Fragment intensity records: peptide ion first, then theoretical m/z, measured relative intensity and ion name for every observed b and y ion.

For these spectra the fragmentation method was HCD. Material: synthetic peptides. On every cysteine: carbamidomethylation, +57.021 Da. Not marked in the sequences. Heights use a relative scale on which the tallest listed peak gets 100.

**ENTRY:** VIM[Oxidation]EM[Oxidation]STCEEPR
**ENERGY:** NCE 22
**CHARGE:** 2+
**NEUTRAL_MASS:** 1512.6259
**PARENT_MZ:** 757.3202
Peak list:
175.119 | 1% <y1>
213.160 | 10% <b2>
272.172 | 39% <y2>
360.195 | 25% <b3>
401.214 | 14% <y3>
489.238 | 8% <b4>
530.257 | 7% <y4>
636.273 | 12% <b5>
651.244 | 100% <y10²⁺>
690.288 | 13% <y5>
707.786 | 16% <y11²⁺>
723.305 | 5% <b6>
791.335 | 10% <y6>
824.353 | 3% <b7>
878.367 | 21% <y7>
984.383 | 2% <b8>
1025.403 | 12% <y8>
1113.426 | 5% <b9>
1154.445 | 24% <y9>
1242.469 | 12% <b10>
1301.481 | 12% <y10>

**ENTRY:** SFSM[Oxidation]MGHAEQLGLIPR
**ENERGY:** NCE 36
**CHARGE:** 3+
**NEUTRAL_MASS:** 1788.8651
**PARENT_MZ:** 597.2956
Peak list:
175.119 | 22% <y1>
235.108 | 20% <b2>
272.172 | 47% <y2>
322.140 | 4% <b3>
385.256 | 17% <y3>
498.340 | 12% <y4>
555.361 | 100% <y5>
567.325 | 21% <y10²⁺>
595.836 | 7% <y11²⁺>
661.356 | 7% <y12²⁺>
668.445 | 36% <y6>
734.874 | 4% <y13²⁺>
778.390 | 11% <y14²⁺>
796.504 | 26% <y7>
925.547 | 33% <y8>
994.376 | 7% <b9>
996.584 | 47% <y9>
1122.434 | 4% <b10>
1133.643 | 5% <y10>
1190.664 | 14% <y11>
1321.704 | 7% <y12>

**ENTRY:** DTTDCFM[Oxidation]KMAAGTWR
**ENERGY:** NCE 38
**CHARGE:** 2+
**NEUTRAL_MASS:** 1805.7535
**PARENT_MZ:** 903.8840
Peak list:
175.119 | 64% <y1>
217.082 | 51% <b2>
361.198 | 14% <y2>
433.157 | 24% <b4>
462.246 | 9% <y3>
519.267 | 37% <y4>
590.305 | 47% <y5>
593.187 | 10% <b5>
661.342 | 100% <y6>
687.809 | 9% <y11²⁺>
792.382 | 68% <y7>
920.477 | 48% <y8>
1067.512 | 10% <y9>

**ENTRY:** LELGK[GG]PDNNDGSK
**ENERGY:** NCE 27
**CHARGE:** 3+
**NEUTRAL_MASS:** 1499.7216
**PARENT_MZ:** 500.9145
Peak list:
147.113 | 4% <y1>
243.134 | 42% <b2>
291.166 | 8% <y3>
328.192 | 2% <b5²⁺>
356.218 | 4% <b3>
406.193 | 3% <y4>
423.683 | 23% <y8²⁺>
520.236 | 3% <y5>
544.752 | 18% <y9²⁺>
573.263 | 15% <y10²⁺>
629.805 | 51% <y11²⁺>
634.279 | 10% <y6>
655.377 | 6% <b5>
694.326 | 12% <y12²⁺>
749.306 | 6% <y7>
846.359 | 100% <y8>

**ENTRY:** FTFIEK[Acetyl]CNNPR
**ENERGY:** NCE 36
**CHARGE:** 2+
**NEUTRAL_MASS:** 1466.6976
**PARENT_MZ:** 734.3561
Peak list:
175.119 | 8% <y1>
249.123 | 24% <b2>
272.172 | 34% <y2>
386.215 | 8% <y3>
396.192 | 5% <b3>
415.701 | 2% <y6²⁺>
500.258 | 12% <y4>
660.288 | 39% <y5>
830.394 | 56% <y6>
959.436 | 100% <y7>
1072.520 | 49% <y8>
1219.589 | 34% <y9>
1320.636 | 5% <y10>

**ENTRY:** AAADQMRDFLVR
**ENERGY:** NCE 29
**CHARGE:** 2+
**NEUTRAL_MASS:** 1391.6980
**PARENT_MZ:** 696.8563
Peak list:
143.081 | 8% <b2>
175.119 | 38% <y1>
274.187 | 4% <y2>
329.146 | 2% <b4>
532.787 | 100% <y8²⁺>
534.340 | 45% <y4>
590.301 | 4% <y9²⁺>
649.367 | 5% <y5>
661.338 | 3% <y11²⁺>
859.373 | 45% <b8>
1006.441 | 4% <b9>
1119.525 | 14% <b10>
1218.594 | 35% <b11>

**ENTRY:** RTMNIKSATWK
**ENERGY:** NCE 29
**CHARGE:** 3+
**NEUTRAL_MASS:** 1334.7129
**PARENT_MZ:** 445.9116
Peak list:
147.113 | 38% <y1>
252.123 | 3% <b4²⁺>
308.665 | 4% <b5²⁺>
333.192 | 20% <y2>
360.706 | 9% <y6²⁺>
372.713 | 2% <b6²⁺>
389.197 | 15% <b3>
416.229 | 10% <b7²⁺>
434.240 | 13% <y3>
451.747 | 3% <b8²⁺>
474.269 | 3% <y8²⁺>
502.271 | 8% <b9²⁺>
503.239 | 78% <b4>
505.277 | 10% <y4>
592.309 | 100% <y5>
595.311 | 7% <b10²⁺>
616.324 | 72% <b5>
720.404 | 30% <y6>
744.419 | 12% <b6>
833.488 | 3% <y7>
902.488 | 4% <b8>

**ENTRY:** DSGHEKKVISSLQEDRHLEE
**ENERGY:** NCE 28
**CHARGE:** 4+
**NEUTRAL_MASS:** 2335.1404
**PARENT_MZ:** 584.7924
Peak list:
148.060 | 14% <y1>
203.066 | 1% <b2>
277.103 | 1% <y2>
391.693 | 5% <b7²⁺>
397.147 | 1% <b4>
399.691 | 1% <y6²⁺>
441.227 | 7% <b8²⁺>
497.769 | 5% <b9²⁺>
526.189 | 2% <b5>
541.285 | 5% <b10²⁺>
561.628 | 1% <y14³⁺>
584.801 | 100% <b11²⁺>
603.974 | 1% <b16³⁺>
604.327 | 3% <y15³⁺>
628.299 | 3% <y10²⁺>
641.344 | 3% <b12²⁺>
647.341 | 1% <y16³⁺>
649.661 | 10% <b17³⁺>
671.815 | 11% <y11²⁺>
687.355 | 5% <b18³⁺>
705.373 | 2% <b13²⁺>
712.034 | 3% <y18³⁺>
728.357 | 10% <y12²⁺>
730.370 | 7% <b19³⁺>
769.894 | 1% <b14²⁺>
777.892 | 3% <y13²⁺>
827.408 | 1% <b15²⁺>
927.417 | 2% <y7>
973.988 | 2% <b17²⁺>

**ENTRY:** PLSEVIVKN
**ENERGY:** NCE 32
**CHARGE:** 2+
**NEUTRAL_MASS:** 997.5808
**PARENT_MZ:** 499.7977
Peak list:
133.061 | 15% <y1>
211.144 | 78% <b2>
261.156 | 81% <y2>
298.176 | 29% <b3>
360.224 | 44% <y3>
427.219 | 55% <b4>
473.308 | 17% <y4>
526.287 | 100% <b5>
572.377 | 13% <y5>
639.371 | 53% <b6>
701.419 | 8% <y6>
738.440 | 12% <b7>
788.451 | 92% <y7>
901.535 | 34% <y8>

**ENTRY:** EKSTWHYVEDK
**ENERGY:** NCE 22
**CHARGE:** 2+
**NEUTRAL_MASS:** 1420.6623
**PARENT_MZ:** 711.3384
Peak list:
147.113 | 29% <y1>
258.145 | 18% <b2>
262.140 | 77% <y2>
345.177 | 13% <b3>
391.182 | 30% <y3>
446.225 | 6% <b4>
490.251 | 23% <y4>
582.770 | 33% <y9²⁺>
632.304 | 14% <b5>
638.286 | 26% <b10²⁺>
646.817 | 49% <y10²⁺>
653.314 | 34% <y5>
769.363 | 19% <b6>
790.373 | 52% <y6>
932.426 | 15% <b7>
976.452 | 28% <y7>
1031.495 | 22% <b8>
1077.500 | 27% <y8>
1160.537 | 43% <b9>
1164.532 | 100% <y9>
1275.564 | 28% <b10>

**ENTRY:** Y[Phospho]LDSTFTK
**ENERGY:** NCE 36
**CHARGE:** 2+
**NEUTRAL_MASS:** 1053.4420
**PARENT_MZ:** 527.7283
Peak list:
147.113 | 26% <y1>
248.160 | 59% <y2>
357.121 | 20% <b2>
395.229 | 31% <y3>
472.148 | 3% <b3>
496.277 | 16% <y4>
583.309 | 40% <y5>
698.336 | 100% <y6>
811.420 | 19% <y7>

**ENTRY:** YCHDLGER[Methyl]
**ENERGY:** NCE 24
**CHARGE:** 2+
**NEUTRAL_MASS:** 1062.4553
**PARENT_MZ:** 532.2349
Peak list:
189.135 | 7% <y1>
324.101 | 26% <b2>
370.688 | 100% <y6²⁺>
375.199 | 12% <y3>
450.703 | 54% <y7²⁺>
461.160 | 12% <b3>
488.283 | 17% <y4>
576.187 | 12% <b4>
603.310 | 29% <y5>
689.271 | 5% <b5>
740.369 | 75% <y6>
875.335 | 4% <b7>
900.399 | 4% <y7>

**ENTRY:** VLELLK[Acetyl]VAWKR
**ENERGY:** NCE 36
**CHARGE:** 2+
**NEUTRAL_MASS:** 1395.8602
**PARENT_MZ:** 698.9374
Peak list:
175.119 | 27% <y1>
213.160 | 64% <b2>
303.214 | 10% <y2>
342.202 | 47% <b3>
415.256 | 10% <y6²⁺>
455.286 | 17% <b4>
471.798 | 16% <y7²⁺>
489.293 | 22% <y3>
528.340 | 15% <y8²⁺>
560.330 | 46% <y4>
568.370 | 2% <b5>
592.861 | 11% <y9²⁺>
649.403 | 12% <y10²⁺>
659.399 | 63% <y5>
738.476 | 2% <b6>
829.504 | 100% <y6>
942.588 | 91% <y7>
1055.672 | 54% <y8>
1184.715 | 79% <y9>
1297.799 | 8% <y10>

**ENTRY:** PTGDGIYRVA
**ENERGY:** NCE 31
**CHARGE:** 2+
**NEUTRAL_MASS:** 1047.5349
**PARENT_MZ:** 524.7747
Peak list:
199.108 | 20% <b2>
256.129 | 2% <b3>
345.224 | 3% <y3>
371.156 | 13% <b4>
430.717 | 5% <b8²⁺>
508.288 | 21% <y4>
621.372 | 5% <y5>
678.393 | 49% <y6>
793.420 | 13% <y7>
850.442 | 99% <y8>
951.489 | 100% <y9>